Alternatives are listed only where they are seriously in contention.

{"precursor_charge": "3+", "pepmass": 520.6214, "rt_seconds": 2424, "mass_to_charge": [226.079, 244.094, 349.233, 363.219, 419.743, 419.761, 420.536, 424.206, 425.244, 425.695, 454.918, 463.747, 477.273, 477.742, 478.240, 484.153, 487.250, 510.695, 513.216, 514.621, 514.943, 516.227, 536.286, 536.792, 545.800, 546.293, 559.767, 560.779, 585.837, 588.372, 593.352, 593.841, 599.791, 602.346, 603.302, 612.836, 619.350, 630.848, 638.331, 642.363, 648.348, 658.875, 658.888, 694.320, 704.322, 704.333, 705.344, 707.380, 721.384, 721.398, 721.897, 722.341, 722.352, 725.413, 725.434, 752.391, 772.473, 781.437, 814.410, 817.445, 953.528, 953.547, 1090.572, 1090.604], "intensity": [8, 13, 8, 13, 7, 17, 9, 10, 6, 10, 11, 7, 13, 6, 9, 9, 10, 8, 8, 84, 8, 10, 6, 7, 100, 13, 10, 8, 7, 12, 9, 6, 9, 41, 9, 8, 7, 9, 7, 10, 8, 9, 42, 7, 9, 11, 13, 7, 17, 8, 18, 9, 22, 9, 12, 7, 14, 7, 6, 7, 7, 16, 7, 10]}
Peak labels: 226.08 = b2-H2O; 244.09 = b2; 363.22 = y6^2; 419.76 = y7^2; 477.27 = y8^2; 477.74 = b8-H2O^2; 478.24 = b8-NH3^2; 514.62 = p-H2O^3; 514.94 = p-NH3^3; 536.29 = b9^2; 536.79 = y9-H2O^2; 545.80 = y9^2; 588.37 = y5; 593.84 = y10-NH3^2; 602.35 = y10^2; 648.35 = b11-NH3^2; 658.89 = y11^2; 704.33 = b6-H2O; 707.38 = b12^2; 722.35 = b6; 725.43 = y6; 953.55 = y8; 1090.60 = y9
Candidates:
* ENLIHDIHVLQTK (confidence 99%)
PTMs: none; Chemical formula: C69H114N20O21; Calculated mass: 1558.8467 Da; Mass error: -2.8 ppm; Share of listed intensity explained: 56%; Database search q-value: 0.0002; Species: Candidatus Lokiarchaeum; Neutral mass: 1558.842 Da

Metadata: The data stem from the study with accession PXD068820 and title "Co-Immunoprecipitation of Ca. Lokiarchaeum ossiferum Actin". The specimen is from Candidatus Lokiarchaeum ossiferum. Sample details: material: formaldehyde-crosslinked cell lysate; treatment: anti-Lokiactin antibody pull-down; extract: immunoprecipitation, on-bead digest. Protein cleavage by trypsin. MS/MS acquired on timsTOF HT.